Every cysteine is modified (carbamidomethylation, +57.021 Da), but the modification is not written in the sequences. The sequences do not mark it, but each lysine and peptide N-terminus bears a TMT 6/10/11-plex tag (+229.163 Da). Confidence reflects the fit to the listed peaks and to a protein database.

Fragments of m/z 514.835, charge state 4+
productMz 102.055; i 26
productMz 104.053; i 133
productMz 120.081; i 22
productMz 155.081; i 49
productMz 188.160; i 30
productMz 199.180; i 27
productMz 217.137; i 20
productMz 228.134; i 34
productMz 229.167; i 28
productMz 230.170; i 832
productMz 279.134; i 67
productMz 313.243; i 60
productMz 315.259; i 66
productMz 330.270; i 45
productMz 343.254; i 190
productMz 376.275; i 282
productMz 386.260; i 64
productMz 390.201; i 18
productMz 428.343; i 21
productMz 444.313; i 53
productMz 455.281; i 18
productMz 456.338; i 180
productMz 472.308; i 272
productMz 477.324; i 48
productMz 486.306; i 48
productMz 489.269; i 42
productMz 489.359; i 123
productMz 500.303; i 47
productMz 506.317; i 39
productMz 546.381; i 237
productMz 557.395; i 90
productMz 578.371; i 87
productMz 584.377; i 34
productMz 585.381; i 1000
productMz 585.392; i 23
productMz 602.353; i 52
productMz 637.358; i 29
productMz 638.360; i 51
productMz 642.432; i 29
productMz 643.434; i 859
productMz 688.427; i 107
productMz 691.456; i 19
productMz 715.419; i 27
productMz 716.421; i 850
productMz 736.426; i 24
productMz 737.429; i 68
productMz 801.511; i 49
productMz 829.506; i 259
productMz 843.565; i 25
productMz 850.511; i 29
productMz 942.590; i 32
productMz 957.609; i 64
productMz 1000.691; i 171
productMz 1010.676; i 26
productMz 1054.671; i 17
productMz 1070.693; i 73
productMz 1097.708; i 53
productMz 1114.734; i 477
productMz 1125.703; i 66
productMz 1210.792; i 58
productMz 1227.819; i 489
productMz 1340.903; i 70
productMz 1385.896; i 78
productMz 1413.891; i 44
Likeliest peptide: LLEMILNKPGLK
ID confidence: 99%
PTMs: only the fixed ones
Elemental formula: C87[13C]12H173N18[15N]3O22S
Calculated monoisotopic mass: 2055.3098 Da
Explained intensity: 83%
Cleavages seen: 11 of 11
Taxon: Homo sapiens
Residues the ladder does not order: none
Peak annotations:
| m/z | ion |
|---|---|
| 376.28 | y1 |
| 489.36 | y2 |
| 546.38 | y3 |
| 643.43 | y4 |
| 1000.69 | y5 |
| 1114.73 | y6 |
| 1227.82 | y7 |
| 1340.90 | y8 |
| 343.25 | b1 |
| 456.34 | b2 |
| 585.38 | b3 |
| 716.42 | b4 |
| 829.51 | b5 |
| 942.59 | b6 |
| 1413.89 | b8 |
| 1097.71 | y6-NH3 |
| 1210.79 | y7-NH3 |
| 315.26 | a1 |
| 428.34 | a2 |
| 688.43 | a4 |
| 801.51 | a5 |
| 1385.90 | a8 |
| 155.08 | int(PG) |
| 228.13 | int(LN) |
| 444.31 | int(NK-CO) |
| 472.31 | int(NK) |
| 585.39 | int(LNK) |
| 102.06 | immonium E |
| 104.05 | immonium M |
| 230.17 | cleaved tag |

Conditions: This sample is of Homo sapiens origin. Sample conditions: material: esophageal biopsy; multiplexed: Barrett's esophagus, paired adjacent normal and non-Barrett's control biopsies. The proteins were cleaved with trypsin. Source instrument: Q Exactive HF-X. Where isotope peaks gave a fragment's charge, it was converted to its singly charged m/z.